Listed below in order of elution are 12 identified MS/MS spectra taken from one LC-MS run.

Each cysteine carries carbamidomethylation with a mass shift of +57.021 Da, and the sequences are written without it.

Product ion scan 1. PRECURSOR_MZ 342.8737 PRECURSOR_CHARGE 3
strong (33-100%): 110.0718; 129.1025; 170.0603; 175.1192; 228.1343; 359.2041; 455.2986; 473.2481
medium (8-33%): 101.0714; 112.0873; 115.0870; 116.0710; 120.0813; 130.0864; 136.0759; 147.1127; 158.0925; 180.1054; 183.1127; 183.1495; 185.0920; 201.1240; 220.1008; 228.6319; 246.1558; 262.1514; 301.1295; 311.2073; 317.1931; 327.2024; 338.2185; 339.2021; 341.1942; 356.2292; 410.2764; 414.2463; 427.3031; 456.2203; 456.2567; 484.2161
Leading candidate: KVQVVNPSR (confidence 99%)
Calculated mass: 1025.5982 Da
Mass error: +1.1 ppm
Annotated peaks: 175.1192 (y1); 262.1514 (y2); 359.2041 (y3); 180.1054 (y3²⁺); 473.2481 (y4); 356.2292 (b3); 455.2986 (b4); 158.0925 (y1-NH3); 341.1942 (y3-H2O); 456.2203 (y4-NH3); 338.2185 (b3-H2O); 339.2021 (b3-NH3); 427.3031 (a4); 327.2024 (internal-VQV); 101.0714 (imm(Q)); 112.0873 (imm(R-NH3))

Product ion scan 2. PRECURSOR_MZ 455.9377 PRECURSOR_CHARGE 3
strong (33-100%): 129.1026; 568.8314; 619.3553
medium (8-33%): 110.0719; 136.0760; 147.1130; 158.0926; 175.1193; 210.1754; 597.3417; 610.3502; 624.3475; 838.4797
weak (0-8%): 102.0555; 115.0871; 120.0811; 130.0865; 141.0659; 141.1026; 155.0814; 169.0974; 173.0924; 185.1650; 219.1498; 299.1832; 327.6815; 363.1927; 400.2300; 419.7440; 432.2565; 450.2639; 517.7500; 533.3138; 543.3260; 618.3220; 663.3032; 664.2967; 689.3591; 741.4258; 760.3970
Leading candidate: KTAARPPTPTVAR (confidence 99%)
Calculated mass: 1364.7888 Da
Mass error: +1.8 ppm
Annotated peaks: 175.1193 (y1); 543.3260 (y5); 741.4258 (y7); 838.4797 (y8); 419.7440 (y8²⁺); 533.3138 (y10²⁺); 568.8314 (y11²⁺); 619.3553 (y12²⁺); 158.0926 (y1-NH3); 610.3502 (y12-H2O²⁺); 450.2639 (parent-NH3³⁺); 155.0814 (internal-TA-H2O); 173.0924 (internal-TA); 299.1832 (internal-AAR); 400.2300 (internal-TAAR)

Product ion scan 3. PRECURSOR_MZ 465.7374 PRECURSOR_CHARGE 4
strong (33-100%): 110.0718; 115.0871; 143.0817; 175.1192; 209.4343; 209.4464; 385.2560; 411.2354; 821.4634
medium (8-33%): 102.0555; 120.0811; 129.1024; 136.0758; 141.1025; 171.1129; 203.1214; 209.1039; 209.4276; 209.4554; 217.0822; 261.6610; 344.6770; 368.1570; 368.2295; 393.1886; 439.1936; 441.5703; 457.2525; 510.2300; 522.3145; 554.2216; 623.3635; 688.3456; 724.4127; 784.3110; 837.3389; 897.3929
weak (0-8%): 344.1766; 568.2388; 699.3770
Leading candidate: AATEHAESELPTTHPIR (confidence 99%)
Calculated mass: 1858.9173 Da
Mass error: +1.7 ppm
Annotated peaks: 175.1192 (y1); 385.2560 (y3); 522.3145 (y4); 261.6610 (y4²⁺); 623.3635 (y5); 724.4127 (y6); 821.4634 (y7); 411.2354 (y7²⁺); 143.0817 (b2); 510.2300 (b5); 368.2295 (y3-NH3); 115.0871 (a2); 209.1039 (internal-HA); 217.0822 (internal-ES); 368.1570 (internal-TEH); 439.1936 (internal-ATEH); 102.0555 (imm(E)); 110.0718 (imm(H))

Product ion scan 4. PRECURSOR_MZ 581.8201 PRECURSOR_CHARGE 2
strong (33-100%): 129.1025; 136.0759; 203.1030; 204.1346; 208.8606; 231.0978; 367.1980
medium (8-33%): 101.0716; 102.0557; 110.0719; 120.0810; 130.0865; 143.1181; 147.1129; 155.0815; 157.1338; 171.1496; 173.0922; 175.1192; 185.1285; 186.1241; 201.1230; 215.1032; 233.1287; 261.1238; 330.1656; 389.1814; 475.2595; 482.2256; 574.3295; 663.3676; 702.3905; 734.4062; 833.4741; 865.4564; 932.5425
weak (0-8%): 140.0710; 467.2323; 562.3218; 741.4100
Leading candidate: TEVVATSTNLK (confidence 99%)
Calculated mass: 1161.6241 Da
Mass error: +1.3 ppm
Annotated peaks: 147.1129 (y1); 562.3218 (y5); 663.3676 (y6); 734.4062 (y7); 833.4741 (y8); 932.5425 (y9); 231.0978 (b2); 330.1656 (b3); 129.1025 (y1-H2O); 130.0865 (y1-NH3); 203.1030 (a2); 102.0557 (imm(E))

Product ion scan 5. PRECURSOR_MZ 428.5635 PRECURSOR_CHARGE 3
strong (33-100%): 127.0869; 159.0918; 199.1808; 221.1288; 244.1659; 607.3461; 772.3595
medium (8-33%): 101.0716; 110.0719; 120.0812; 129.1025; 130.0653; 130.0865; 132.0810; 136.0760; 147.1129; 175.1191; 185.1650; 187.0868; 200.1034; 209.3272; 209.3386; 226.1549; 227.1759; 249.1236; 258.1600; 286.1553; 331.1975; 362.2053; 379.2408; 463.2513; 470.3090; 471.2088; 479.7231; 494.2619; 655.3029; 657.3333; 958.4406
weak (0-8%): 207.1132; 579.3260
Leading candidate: LIVWDGHTTNK (confidence 99%)
Calculated mass: 1282.6670 Da
Mass error: +1.3 ppm
Annotated peaks: 147.1129 (y1); 362.2053 (y3); 463.2513 (y4); 657.3333 (y6); 772.3595 (y7); 958.4406 (y8); 479.7231 (y8²⁺); 227.1759 (b2); 129.1025 (y1-H2O); 130.0865 (y1-NH3); 471.2088 (y8-NH3²⁺); 199.1808 (a2); 110.0719 (imm(H)); 159.0918 (imm(W))

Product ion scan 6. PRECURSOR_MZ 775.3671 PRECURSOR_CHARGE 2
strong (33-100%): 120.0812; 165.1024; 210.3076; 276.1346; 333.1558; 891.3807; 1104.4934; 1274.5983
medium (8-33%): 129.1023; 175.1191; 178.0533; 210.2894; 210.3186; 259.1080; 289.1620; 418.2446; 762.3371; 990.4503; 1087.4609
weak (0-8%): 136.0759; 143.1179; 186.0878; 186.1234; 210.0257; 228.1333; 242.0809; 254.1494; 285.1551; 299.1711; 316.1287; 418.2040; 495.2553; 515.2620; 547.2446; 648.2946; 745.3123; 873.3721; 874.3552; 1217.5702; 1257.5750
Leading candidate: FQGINVENTEENR (confidence 99%)
Calculated mass: 1548.7168 Da
Mass error: +1.8 ppm
Annotated peaks: 175.1191 (y1); 289.1620 (y2); 418.2040 (y3); 547.2446 (y4); 648.2946 (y5); 762.3371 (y6); 891.3807 (y7); 990.4503 (y8); 1104.4934 (y9); 1217.5702 (y10); 1274.5983 (y11); 276.1346 (b2); 333.1558 (b3); 745.3123 (y6-NH3); 873.3721 (y7-H2O); 874.3552 (y7-NH3); 1087.4609 (y9-NH3); 1257.5750 (y11-NH3); 259.1080 (b2-NH3); 316.1287 (b3-NH3); 186.0878 (internal-QG); 228.1333 (internal-IN); 285.1551 (internal-GIN); 299.1711 (internal-QGI); 120.0812 (imm(F))

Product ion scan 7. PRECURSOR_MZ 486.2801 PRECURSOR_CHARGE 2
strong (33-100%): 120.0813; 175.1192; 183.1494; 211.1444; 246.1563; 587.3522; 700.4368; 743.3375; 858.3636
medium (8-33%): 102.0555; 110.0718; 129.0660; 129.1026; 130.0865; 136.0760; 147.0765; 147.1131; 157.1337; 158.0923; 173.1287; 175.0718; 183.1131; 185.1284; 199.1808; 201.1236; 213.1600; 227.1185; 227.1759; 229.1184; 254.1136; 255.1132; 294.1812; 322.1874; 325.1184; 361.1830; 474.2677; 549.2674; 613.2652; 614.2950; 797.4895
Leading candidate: SSPLIIDAR (confidence 99%)
Calculated mass: 970.5447 Da
Mass error: +0.9 ppm
Annotated peaks: 175.1192 (y1); 246.1563 (y2); 361.1830 (y3); 474.2677 (y4); 587.3522 (y5); 294.1812 (y5²⁺); 700.4368 (y6); 797.4895 (y7); 175.0718 (b2); 158.0923 (y1-NH3); 254.1136 (b3-H2O); 147.0765 (a2)

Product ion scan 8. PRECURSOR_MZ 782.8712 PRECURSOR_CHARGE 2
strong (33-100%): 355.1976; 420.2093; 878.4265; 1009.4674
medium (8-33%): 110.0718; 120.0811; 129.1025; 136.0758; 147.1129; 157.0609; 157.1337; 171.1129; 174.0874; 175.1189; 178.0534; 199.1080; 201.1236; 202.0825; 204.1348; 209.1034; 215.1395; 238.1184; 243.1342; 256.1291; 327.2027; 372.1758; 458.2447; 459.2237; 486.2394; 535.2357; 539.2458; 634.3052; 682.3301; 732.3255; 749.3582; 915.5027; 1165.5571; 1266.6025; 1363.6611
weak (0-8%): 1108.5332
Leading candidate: NSPTGVMPFVDTGDK (confidence 99%)
Calculated mass: 1563.7239 Da
Mass error: +2.5 ppm
Annotated peaks: 147.1129 (y1); 420.2093 (y4); 535.2357 (y5); 634.3052 (y6); 878.4265 (y8); 1009.4674 (y9); 1108.5332 (y10); 1165.5571 (y11); 1266.6025 (y12); 1363.6611 (y13); 682.3301 (y13²⁺); 202.0825 (b2); 129.1025 (y1-H2O); 539.2458 (b6-NH3); 174.0874 (a2); 171.1129 (internal-PT-CO); 199.1080 (internal-PT); 238.1184 (internal-PTG-H2O); 256.1291 (internal-PTG); 355.1976 (internal-PTGV); 459.2237 (internal-PFVD); 486.2394 (internal-PTGVM); 120.0811 (imm(F))

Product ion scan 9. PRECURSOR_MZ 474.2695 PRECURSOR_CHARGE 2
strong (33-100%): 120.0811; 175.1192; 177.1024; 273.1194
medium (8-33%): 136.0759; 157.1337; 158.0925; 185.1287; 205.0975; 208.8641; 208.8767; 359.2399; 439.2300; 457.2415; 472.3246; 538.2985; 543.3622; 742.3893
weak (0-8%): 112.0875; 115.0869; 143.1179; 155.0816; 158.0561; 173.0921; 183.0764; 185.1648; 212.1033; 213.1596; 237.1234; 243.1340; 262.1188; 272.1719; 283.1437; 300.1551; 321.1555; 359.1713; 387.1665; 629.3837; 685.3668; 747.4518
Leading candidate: EAGFAIALR (confidence 99%)
Calculated mass: 946.5236 Da
Mass error: +0.9 ppm
Annotated peaks: 175.1192 (y1); 359.2399 (y3); 472.3246 (y4); 543.3622 (y5); 747.4518 (y7); 158.0925 (y1-NH3); 183.0764 (b2-H2O); 387.1665 (b4-H2O); 173.0921 (a2); 157.1337 (internal-AI-CO); 185.1287 (internal-AI); 112.0875 (imm(R-NH3)); 120.0811 (imm(F))
Probable co-eluting peptide: GFGFVTYR, charge 2, m/z 473.74; its peaks: 205.0975 (b2); 262.1188 (b3); 439.2300 (y3); 538.2985 (y4); 685.3668 (y5); 742.3893 (y6)

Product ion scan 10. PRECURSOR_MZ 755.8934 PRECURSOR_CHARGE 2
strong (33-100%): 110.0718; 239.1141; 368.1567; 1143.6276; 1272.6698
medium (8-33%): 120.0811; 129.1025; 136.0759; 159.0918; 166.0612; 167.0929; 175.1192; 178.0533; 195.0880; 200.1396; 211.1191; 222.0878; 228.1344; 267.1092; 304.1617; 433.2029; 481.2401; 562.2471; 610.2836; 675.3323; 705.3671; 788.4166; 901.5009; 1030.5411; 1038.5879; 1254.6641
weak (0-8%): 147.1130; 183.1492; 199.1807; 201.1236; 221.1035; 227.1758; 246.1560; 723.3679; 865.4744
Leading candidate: THELEILLEEER (confidence 99%)
Calculated mass: 1509.7675 Da
Mass error: +3.1 ppm
Annotated peaks: 175.1192 (y1); 304.1617 (y2); 433.2029 (y3); 562.2471 (y4); 675.3323 (y5); 788.4166 (y6); 901.5009 (y7); 1030.5411 (y8); 1143.6276 (y9); 1272.6698 (y10); 705.3671 (y11²⁺); 239.1141 (b2); 368.1567 (b3); 481.2401 (b4); 610.2836 (b5); 723.3679 (b6); 1254.6641 (y10-H2O); 221.1035 (b2-H2O); 211.1191 (a2); 199.1807 (internal-IL-CO); 227.1758 (internal-IL); 267.1092 (internal-HE); 110.0718 (imm(H))

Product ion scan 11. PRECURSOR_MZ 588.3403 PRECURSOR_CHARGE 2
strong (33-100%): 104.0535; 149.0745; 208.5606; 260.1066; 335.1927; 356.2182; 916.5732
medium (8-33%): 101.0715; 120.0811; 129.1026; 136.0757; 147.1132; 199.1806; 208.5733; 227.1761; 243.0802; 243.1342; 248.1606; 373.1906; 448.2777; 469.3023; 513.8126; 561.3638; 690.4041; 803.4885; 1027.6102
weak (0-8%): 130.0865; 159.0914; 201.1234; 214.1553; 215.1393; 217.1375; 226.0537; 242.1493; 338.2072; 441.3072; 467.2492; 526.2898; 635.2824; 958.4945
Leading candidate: MQLLEIISTK (confidence 99%)
Calculated mass: 1174.6631 Da
Mass error: +2.5 ppm
Annotated peaks: 147.1132 (y1); 248.1606 (y2); 335.1927 (y3); 448.2777 (y4); 561.3638 (y5); 690.4041 (y6); 803.4885 (y7); 916.5732 (y8); 260.1066 (b2); 373.1906 (b3); 129.1026 (y1-H2O); 130.0865 (y1-NH3); 1027.6102 (y9-NH3); 513.8126 (y9-H2O²⁺); 243.0802 (b2-NH3); 199.1806 (internal-LL-CO); 201.1234 (internal-IS); 214.1553 (internal-QL-CO); 215.1393 (internal-LE-CO); 227.1761 (internal-LL); 242.1493 (internal-QL); 243.1342 (internal-LE); 338.2072 (internal-LLE-H2O); 356.2182 (internal-LLE); 469.3023 (internal-LLEI); 101.0715 (imm(Q)); 104.0535 (imm(M))

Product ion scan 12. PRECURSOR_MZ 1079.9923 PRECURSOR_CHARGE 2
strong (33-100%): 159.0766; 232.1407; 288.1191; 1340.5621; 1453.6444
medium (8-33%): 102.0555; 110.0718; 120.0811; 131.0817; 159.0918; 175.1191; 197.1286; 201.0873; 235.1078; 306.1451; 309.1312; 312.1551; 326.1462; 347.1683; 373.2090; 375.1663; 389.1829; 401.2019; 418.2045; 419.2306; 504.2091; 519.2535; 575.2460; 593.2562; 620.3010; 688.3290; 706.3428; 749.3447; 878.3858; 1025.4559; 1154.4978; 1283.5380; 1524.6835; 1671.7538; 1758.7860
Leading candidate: SAEISFALGEEFEETTADGR (confidence 99%)
Calculated mass: 2157.9702 Da
Mass error: -0.1 ppm
Annotated peaks: 175.1191 (y1); 232.1407 (y2); 347.1683 (y3); 418.2045 (y4); 519.2535 (y5); 620.3010 (y6); 749.3447 (y7); 878.3858 (y8); 1025.4559 (y9); 1154.4978 (y10); 1283.5380 (y11); 1340.5621 (y12); 1453.6444 (y13); 1524.6835 (y14); 1671.7538 (y15); 1758.7860 (y16); 159.0766 (b2); 288.1191 (b3); 401.2019 (b4); 706.3428 (b7); 688.3290 (b7-H2O); 131.0817 (a2); 373.2090 (a4); 201.0873 (internal-AE); 235.1078 (internal-SF); 306.1451 (internal-SFA); 419.2306 (internal-ISFA); 102.0555 (imm(E)); 120.0811 (imm(F))

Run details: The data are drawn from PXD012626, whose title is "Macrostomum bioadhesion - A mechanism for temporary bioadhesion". Organism(s): Macrostomum lignano. Sample conditions: strain: DV1; material: tail tissue; extract: deglycosylated. Peptides were produced with trypsin as the protease. Peptides were fragmented with HCD and the spectra were recorded on Q Exactive.